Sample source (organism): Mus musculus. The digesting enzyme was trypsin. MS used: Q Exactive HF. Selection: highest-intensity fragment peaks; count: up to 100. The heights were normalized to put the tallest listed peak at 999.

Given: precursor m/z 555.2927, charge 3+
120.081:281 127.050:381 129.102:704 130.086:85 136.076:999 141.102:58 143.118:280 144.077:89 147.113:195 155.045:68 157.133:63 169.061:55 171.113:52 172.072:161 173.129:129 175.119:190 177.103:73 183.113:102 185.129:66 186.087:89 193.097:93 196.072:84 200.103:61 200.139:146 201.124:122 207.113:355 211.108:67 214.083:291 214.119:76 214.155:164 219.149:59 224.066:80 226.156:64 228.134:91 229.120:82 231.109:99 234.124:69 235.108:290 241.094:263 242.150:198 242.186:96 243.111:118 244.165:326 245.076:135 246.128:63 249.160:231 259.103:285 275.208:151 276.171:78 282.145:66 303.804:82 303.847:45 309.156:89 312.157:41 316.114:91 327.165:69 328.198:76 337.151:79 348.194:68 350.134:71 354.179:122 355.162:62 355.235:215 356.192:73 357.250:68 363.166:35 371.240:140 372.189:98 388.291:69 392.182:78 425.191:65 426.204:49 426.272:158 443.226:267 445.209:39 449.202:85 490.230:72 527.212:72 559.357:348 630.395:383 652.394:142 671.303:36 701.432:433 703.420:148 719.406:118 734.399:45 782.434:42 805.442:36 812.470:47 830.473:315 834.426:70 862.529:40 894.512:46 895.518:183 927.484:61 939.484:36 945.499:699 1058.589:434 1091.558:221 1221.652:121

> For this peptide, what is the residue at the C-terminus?
Residue: lysine (K).

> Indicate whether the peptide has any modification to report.
Yes. Modification(s): carbamidomethylation on the N-terminus.

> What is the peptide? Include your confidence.
1. (cam)-NSIAYLDEAAGNLKK | high

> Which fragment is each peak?
y1-H2O = 129.10, y1-NH3 = 130.09, imm Y = 136.08, a1 = 144.08, y1 = 147.11, b1 = 172.07, internal-AAG = 200.10, a2 = 231.11, b2-H2O = 241.09, internal-AGN = 243.11, b2 = 259.10, y2 = 275.21, internal-DEA = 316.11, internal-IAY = 348.19, b3-H2O = 354.18, b3-NH3 = 355.16, internal-AGNL = 356.19, b3 = 372.19, y3 = 388.29, internal-YLD = 392.18, b4-NH3 = 426.20, b4 = 443.23, y5 = 559.36, y6 = 630.40, y7 = 701.43, y8-H2O = 812.47, y8 = 830.47, y9-H2O = 927.48, y9 = 945.50, y10 = 1058.59, y11 = 1221.65

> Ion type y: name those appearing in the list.
y1, y2, y3, y5, y6, y7, y8, y9, y10 and y11.

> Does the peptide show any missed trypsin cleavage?
1, after K14.

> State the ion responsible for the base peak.
m/z 136.076 is identified as imm Y, representing the immonium ion of tyrosine.